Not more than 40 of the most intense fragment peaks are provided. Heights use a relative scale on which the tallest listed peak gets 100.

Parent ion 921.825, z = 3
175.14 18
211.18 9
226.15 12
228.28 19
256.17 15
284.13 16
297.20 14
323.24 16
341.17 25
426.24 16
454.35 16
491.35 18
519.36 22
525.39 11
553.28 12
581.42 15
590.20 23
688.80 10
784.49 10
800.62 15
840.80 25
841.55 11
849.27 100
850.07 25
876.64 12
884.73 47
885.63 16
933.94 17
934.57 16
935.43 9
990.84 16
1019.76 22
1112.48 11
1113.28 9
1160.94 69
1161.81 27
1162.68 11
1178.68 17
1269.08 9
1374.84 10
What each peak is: 175.14 = y1 +R; 1178.68 = y11; 1374.84 = y13 +PV; 800.62 = y15 2+ +PQ; 849.27 = y16 2+ +P; 884.73 = y17 2+ +A; 933.94 = y18 2+ +V; 1112.48 = y21 2+ +WGL; 1160.94 = y22 2+ +P; 1269.08 = y24 2+ +SE; 228.28 = b2 +LN; 553.28 = y5-H2O; 211.18 = b2-NH3; 297.20 = b3-H2O; 426.24 = b4-H2O; 590.20 = y17 3+ or y11 2+; 784.49 = y7 or b7; 990.84 = y19 2+ or b19 2+
Peptide: LNSEPWGLVAPPQPVPPAEGRPGLER [fairly high, 90%]
Formula: C125H195N35O36
Theoretical neutral mass: 2762.4504 Da
Share of listed intensity explained: 54%
Bond coverage: 10 of 25
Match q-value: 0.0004
Protein match: Ankyrin repeat domain-containing protein 34A (Ankrd34a, Q5BJT1)
Species: Rattus norvegicus
Order taken from the database: L1-N2, S3-E4, W6-L8, P12-Q13, P14-V15, P16-E25

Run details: Organism(s): Rattus norvegicus. Experimental condition: material: cortical neuron lysate; time: 7 days in vitro; extract: GST-14-3-3 epsilon pull-down. Digestion of the proteins employed trypsin. The data come from Orbitrap Fusion. Expect fragment mass errors of up to 0.5 m/z.